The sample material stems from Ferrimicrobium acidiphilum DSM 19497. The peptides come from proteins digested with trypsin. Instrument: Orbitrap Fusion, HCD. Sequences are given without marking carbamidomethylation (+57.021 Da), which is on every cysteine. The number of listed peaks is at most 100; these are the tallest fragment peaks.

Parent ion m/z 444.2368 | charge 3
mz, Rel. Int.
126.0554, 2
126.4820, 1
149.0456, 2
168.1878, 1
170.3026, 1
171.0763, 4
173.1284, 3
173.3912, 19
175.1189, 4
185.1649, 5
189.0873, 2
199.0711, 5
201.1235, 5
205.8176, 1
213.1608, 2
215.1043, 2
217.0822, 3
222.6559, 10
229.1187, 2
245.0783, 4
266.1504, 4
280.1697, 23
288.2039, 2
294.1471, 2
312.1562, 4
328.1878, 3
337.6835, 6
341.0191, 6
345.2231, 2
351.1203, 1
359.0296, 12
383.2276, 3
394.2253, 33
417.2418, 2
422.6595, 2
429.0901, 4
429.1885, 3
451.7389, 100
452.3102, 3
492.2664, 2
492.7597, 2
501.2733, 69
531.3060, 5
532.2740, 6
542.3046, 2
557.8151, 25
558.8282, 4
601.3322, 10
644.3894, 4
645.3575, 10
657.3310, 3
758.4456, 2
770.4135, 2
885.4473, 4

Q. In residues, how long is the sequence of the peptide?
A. Its length is 11 residues.

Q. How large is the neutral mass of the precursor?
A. Neutral mass: 1329.689 Da; formula: (m/z − 1.00728) × 3.

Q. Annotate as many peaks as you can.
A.
175.1189: y1 +R
288.2039: y2 +I
222.6559: y3++ +R
280.1697: y4++ +D
337.6835: y5++ +D
394.2253: y6++ +L
451.7389: y7++ +D
501.2733: y8++ +V
557.8151: y9++ +L
601.3322: y10++ +S
217.0822: b2 +ES
542.3046: y4-NH3
657.3310: y5-NH3
770.4135: y6-NH3
885.4473: y7-NH3
492.2664: y8-H2O++
492.7597: y8-NH3++
199.0711: b2-H2O
312.1562: b3-H2O
189.0873: a2
173.1284: int SL-CO
185.1649: int LV-CO
201.1235: int SL
213.1608: int LV
215.1043: int VD
229.1187: int DL
328.1878: int LVD

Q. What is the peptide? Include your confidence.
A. ESLVDLDDRIR (99%)

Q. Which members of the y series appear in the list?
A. y1, y2, y3, y4, y5, y6, y7, y8, y9 and y10.

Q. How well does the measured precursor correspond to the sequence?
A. m/z (calc) = 444.2369; error = -0.2 ppm.